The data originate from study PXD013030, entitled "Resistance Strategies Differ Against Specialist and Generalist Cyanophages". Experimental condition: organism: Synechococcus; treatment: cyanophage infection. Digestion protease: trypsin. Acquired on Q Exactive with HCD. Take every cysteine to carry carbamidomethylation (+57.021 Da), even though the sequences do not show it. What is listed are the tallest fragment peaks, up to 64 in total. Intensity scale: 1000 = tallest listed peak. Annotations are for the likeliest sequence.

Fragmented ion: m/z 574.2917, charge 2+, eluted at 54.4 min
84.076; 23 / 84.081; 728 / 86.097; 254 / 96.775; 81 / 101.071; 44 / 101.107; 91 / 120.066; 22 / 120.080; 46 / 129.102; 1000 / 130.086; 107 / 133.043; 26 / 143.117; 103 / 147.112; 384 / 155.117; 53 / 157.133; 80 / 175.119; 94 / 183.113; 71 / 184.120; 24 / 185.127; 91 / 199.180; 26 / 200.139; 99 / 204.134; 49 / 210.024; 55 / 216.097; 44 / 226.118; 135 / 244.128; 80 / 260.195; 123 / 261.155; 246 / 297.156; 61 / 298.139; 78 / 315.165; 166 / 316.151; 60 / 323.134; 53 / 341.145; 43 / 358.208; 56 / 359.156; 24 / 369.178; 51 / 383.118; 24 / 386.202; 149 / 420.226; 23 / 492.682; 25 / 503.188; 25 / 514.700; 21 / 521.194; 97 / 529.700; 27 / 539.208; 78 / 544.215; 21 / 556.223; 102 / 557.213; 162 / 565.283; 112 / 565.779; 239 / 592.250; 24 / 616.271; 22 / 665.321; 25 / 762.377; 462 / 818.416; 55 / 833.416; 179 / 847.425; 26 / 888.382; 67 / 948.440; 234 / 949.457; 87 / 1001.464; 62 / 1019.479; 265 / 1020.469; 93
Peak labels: 147.112 = y1 +K; 260.195 = y2 +I; 420.226 = y3 +C; 665.321 = y6 +SGT; 762.377 = y7 +P; 833.416 = y8 +A; 948.440 = y9 +D; 1019.479 = y10 +A; 200.139 = b2 +KA; 315.165 = b3 +D; 386.202 = b4 +A; 888.382 = b9; 1001.464 = b10 +I; 129.102 = y1-H2O; 130.086 = y1-NH3; 183.113 = b2-NH3; 297.156 = b3-H2O; 298.139 = b3-NH3; 369.178 = b4-NH3; 101.107 = a1; 358.208 = a4; 565.283 = precursor-H2O 2+; 565.779 = precursor-NH3 2+; 503.188 = int PSGTC; 616.271 = int PSGTCI; 84.081 = imm. K-NH3; 86.097 = imm. L/I; 133.043 = imm. C(cam)
Ranked matches:
* KADAPSGTCIK - 0.99
PTMs: only the fixed ones | Intensity explained: 69% | Backbone bonds with an ion: 8 of 10 | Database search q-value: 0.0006 | Neutral mass: 1146.569 Da | Stretches of unproven order: S6-T8